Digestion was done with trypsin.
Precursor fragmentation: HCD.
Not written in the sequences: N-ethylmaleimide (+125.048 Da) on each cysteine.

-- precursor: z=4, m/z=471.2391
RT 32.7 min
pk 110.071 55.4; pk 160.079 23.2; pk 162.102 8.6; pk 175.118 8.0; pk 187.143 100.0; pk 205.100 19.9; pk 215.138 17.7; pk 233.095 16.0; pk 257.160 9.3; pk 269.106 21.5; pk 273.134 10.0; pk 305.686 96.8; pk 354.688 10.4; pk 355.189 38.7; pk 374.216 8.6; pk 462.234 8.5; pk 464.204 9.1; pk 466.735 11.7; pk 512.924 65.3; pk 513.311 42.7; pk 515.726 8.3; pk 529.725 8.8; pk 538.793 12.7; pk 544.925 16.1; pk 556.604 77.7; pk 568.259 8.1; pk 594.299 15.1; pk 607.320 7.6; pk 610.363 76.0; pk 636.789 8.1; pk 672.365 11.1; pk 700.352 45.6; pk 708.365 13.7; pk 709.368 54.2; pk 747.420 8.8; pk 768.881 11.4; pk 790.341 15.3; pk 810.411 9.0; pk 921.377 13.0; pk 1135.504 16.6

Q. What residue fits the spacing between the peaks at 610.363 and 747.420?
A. The step is 137.057; histidine (H) has residue mass 137.059 and matches it.

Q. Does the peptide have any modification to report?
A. No modifications to list.

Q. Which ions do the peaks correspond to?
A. 175.118 y1 +R | 513.311 y4 +PLQ | 257.160 y4^2 | 610.363 y5 +P | 305.686 y5^2 | 747.420 y6 +H | 374.216 y6^2 | 538.793 y9^2 +SLE | 607.320 y10^2 +H | 700.352 y12^2 +GE | 768.881 y13^2 +H | 512.924 y13^3 | 556.604 y14^3 +M | 594.299 y15^3 +L | 215.138 b2 +TL | 1135.504 b10 | 568.259 b10^2 | 636.789 b11^2 +H | 187.143 a2 | 466.735 p-18^4 | 269.106 internal-MH | 110.071 H immonium

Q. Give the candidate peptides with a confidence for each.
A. TLMHGEHSLEHPPLQR
How sure: secure

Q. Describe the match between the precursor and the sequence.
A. The expected m/z is 471.2402, making the error -2.3 ppm.

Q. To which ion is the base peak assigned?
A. The peak at m/z 187.143 belongs to a2, i.e. the first 2 residues (TL), charge 1+, minus CO.

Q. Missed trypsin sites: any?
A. Missed sites: 0.